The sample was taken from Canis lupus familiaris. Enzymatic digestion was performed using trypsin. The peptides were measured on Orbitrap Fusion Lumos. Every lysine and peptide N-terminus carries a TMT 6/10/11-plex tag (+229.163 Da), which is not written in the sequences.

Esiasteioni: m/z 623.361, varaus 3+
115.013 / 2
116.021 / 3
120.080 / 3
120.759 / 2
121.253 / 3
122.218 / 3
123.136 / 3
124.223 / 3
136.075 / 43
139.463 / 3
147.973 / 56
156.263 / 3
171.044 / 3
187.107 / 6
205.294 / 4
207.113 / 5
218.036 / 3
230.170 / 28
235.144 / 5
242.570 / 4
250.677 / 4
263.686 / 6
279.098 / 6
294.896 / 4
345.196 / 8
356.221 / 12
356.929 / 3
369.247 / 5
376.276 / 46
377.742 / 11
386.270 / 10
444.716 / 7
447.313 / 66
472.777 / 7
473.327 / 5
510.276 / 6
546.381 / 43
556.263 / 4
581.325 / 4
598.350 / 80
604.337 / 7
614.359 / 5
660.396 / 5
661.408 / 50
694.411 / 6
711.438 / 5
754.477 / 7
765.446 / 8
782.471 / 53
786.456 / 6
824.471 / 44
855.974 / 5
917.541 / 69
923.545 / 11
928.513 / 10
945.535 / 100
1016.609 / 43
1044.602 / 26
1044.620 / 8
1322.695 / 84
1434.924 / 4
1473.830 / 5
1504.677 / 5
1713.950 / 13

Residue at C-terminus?
K = lysine.

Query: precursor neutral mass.
The calculation (m/z − 1.00728) × 3 returns 1867.061 Da.

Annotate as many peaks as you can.
945.535 [b6], 1322.695 [b9], 598.350 [b3], 917.541 [a6], 447.313 [y2], 782.471 [b5], 661.408 [y4], 376.276 [y1], 824.471 [y5], 546.381 [y3], 1016.609 [a7], 136.075 [Y immonium], 230.170 [cleaved tag], 1044.602 [b7], 356.221 [b4++], 923.545 [y6], 928.513 [b6-NH3], 386.270 [b1], 765.446 [b5-NH3], 754.477 [a5], 604.337 [b8++], 279.098 [int. YD], 694.411 [b4-NH3], 711.438 [b4], 581.325 [b3-NH3]

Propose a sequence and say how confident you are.
RPDIAYVYDVAK - 99%

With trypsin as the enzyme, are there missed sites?
No missed sites.

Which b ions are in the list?
b1, b3, b4, b5, b6, b7, b8 and b9.

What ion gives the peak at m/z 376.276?
Ion: y1. m/z: 376.276. Corresponds to the last residue (K), charge 1+.